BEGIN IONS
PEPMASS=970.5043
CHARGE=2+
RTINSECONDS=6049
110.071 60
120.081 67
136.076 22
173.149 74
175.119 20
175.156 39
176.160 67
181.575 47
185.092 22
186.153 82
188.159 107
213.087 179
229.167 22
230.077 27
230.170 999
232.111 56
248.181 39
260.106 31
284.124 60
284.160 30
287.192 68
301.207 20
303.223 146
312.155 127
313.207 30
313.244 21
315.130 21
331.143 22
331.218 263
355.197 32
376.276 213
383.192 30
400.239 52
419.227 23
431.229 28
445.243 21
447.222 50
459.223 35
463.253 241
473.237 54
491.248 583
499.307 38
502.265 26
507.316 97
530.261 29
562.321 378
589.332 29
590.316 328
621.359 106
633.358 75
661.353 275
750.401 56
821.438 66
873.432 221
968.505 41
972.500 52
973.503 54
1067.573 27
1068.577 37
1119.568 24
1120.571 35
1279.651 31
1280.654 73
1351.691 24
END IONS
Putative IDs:
1) (tmt)-TC(cam)VAPDVFAENMK(tmt) (99%)
Chemical formula: C79[13C]8H140N18[15N]2O25S2; Calculated mass: 1938.9949 Da; Share of listed intensity explained: 81%; Cleavages seen: 11 of 12; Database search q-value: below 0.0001; Protein match: Hydroxymethylglutaryl-CoA synthase, cytoplasmic (Hmgcs1, Q8JZK9); Measured neutral mass: 1938.994 Da
Interpreted peaks: 230.170 tag ion; 491.248 b2; 562.321 a3; 590.316 b3; 661.353 b4; 331.218 b1; 463.253 a2; 873.432 b6; 376.276 y1; 213.087 int. PD; 303.223 a1; 312.155 int. PDV; 621.359 y3; 507.316 y2; 633.358 a4; 120.081 F immonium; 821.438 y5; 284.124 int. APD; 750.401 y4; 232.111 int. C(cam)V-CO; 473.237 b2-H2O; 973.503 b7 13C; 972.500 b7; 447.222 int. VFAE; 968.505 y6; 459.223 int. PDVF; 260.106 int. C(cam)V; 1279.651 y9; 383.192 int. VAPD; 530.261 int. PDVFA; 1067.573 y7; 1119.568 b8; 331.143 int. C(cam)VA; 185.092 int. PD-CO; 315.130 int. AEN

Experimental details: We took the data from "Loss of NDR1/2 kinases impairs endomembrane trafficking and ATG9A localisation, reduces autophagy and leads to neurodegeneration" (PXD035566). The material is from Mus musculus. The peptides come from proteins digested with trypsin. The spectra come from Orbitrap Eclipse, and fragmentation was by HCD.